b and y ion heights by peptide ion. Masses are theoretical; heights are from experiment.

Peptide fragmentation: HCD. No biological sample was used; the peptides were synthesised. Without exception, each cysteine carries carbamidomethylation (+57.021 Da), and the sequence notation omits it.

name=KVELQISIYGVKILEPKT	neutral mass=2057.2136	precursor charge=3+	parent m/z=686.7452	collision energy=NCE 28
Mass & I & annotation \\
857.511 & 100 & b_15²⁺ \\
345.213 & 96 & y_3 \\
916.032 & 54 & y_16²⁺ \\
120.066 & 41 & y_1 \\
792.990 & 36 & b_14²⁺ \\
1230.709 & 32 & b_11 \\
711.440 & 27 & b_6 \\
911.556 & 25 & b_8 \\
965.567 & 23 & y_17²⁺ \\
574.340 & 19 & y_10²⁺ \\
1147.672 & 18 & y_10 \\
598.356 & 18 & b_5 \\
1074.619 & 17 & b_9 \\
700.424 & 17 & y_6 \\
798.472 & 16 & b_7 \\
736.448 & 16 & b_13²⁺ \\
357.213 & 15 & b_3 \\
248.160 & 14 & y_2 \\
794.969 & 14 & y_14²⁺ \\
851.511 & 13 & y_15²⁺ \\
228.171 & 13 & b_2 \\
984.609 & 12 & y_9 \\
906.037 & 12 & b_16²⁺ \\
399.740 & 11 & b_7²⁺ \\
414.763 & 9 & y_7²⁺ \\
474.256 & 9 & y_4 \\
END

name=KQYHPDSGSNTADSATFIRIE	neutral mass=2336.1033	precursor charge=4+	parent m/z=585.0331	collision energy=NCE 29
Mass & I & annotation \\
778.446 & 100 & y_6 \\
608.273 & 86 & b_11²⁺ \\
677.398 & 74 & y_5 \\
530.330 & 68 & y_4 \\
557.749 & 65 & b_10²⁺ \\
148.060 & 61 & y_1 \\
701.305 & 43 & b_13²⁺ \\
557.283 & 39 & b_4 \\
692.996 & 28 & b_19³⁺ \\
417.246 & 28 & y_3 \\
643.792 & 23 & b_12²⁺ \\
849.483 & 19 & y_7 \\
1051.542 & 18 & y_9 \\
261.145 & 17 & y_2 \\
744.821 & 16 & b_14²⁺ \\
936.515 & 14 & y_8 \\
500.728 & 13 & b_9²⁺ \\
1038.990 & 12 & b_19²⁺ \\
389.727 & 10 & y_6²⁺ \\
385.185 & 9 & b_6²⁺ \\
339.203 & 9 & y_5²⁺ \\
405.851 & 8 & b_11³⁺ \\
457.212 & 6 & b_8²⁺ \\
496.883 & 5 & b_14³⁺ \\
554.245 & 4 & b_16³⁺ \\
429.530 & 3 & b_12³⁺ \\
769.363 & 3 & b_6 \\
420.224 & 2 & b_3 \\
END

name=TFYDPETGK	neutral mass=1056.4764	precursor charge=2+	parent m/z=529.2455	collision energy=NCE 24
Mass & I & annotation \\
809.368 & 100 & y_7 \\
249.123 & 37 & b_2 \\
531.277 & 29 & y_5 \\
646.304 & 16 & y_6 \\
478.722 & 4 & y_8²⁺ \\
956.436 & 3 & y_8 \\
305.182 & 3 & y_3 \\
527.214 & 3 & b_4 \\
412.187 & 3 & b_3 \\
405.187 & 2 & y_7²⁺ \\
204.134 & 1 & y_2 \\
147.113 & 1 & y_1 \\
434.225 & 1 & y_4 \\
266.142 & 1 & y_5²⁺ \\
854.357 & 1 & b_7 \\
END